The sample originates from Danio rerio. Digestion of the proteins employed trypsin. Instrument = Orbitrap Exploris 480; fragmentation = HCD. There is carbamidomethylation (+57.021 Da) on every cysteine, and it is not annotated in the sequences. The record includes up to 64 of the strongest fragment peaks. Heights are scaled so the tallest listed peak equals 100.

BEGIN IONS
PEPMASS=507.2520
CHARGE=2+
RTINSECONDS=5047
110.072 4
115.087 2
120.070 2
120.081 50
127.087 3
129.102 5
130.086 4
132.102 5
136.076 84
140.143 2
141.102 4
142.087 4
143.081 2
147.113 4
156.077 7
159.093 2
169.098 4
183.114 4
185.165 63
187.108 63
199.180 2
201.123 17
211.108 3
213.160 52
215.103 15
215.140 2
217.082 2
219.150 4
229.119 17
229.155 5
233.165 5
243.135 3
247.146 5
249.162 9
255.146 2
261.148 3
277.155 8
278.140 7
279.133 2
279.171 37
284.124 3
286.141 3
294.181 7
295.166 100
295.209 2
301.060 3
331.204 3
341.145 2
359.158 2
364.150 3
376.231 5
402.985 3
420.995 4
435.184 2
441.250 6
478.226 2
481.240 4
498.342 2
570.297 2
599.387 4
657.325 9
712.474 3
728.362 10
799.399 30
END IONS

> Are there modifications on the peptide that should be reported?
Modifications to report: none.

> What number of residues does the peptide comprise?
9 residues.

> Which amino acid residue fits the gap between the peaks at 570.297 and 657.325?
With a residue mass of 87.032, serine (S) matches the gap of 87.028.

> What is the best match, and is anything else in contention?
{"DVAASEFFK": 0.99}

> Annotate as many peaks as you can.
187.108 a2, 120.081 immonium F, 799.399 y7, 215.103 b2, 728.362 y6, 657.325 y5, 277.155 y2-NH3, 294.181 y2, 441.250 y3, 129.102 y1-H2O, 147.113 y1, 130.086 y1-NH3, 286.141 b3, 364.150 internal SEF, 570.297 y4, 359.158 internal AASE, 435.184 internal ASEF

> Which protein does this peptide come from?
Beta-enolase isoform X1 (eno3, A0AC58IJ50), residues 245 to 253.